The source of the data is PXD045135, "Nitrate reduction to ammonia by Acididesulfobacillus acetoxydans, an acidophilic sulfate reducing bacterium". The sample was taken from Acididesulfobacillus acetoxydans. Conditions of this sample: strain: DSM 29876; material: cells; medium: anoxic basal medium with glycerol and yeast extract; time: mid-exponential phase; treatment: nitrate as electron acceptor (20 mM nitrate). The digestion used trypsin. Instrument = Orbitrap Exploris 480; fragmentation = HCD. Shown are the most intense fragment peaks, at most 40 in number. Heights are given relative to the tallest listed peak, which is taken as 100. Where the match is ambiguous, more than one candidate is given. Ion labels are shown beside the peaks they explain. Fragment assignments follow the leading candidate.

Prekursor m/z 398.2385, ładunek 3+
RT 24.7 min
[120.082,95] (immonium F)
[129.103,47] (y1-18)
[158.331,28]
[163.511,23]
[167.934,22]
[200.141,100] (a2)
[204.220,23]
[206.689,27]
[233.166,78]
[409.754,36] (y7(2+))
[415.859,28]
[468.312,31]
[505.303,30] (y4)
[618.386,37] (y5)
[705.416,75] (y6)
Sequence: NIFISLTEKK
Assignment confidence: 0.90
Other candidates: none
PTMs: none
Theoretical neutral mass: 1191.6863 Da
Precursor mass error: +6.1 ppm
Explained intensity: 62%
Organism: Acididesulfobacillus acetoxydans
Residues the ladder does not order: N1-F3, T7-K10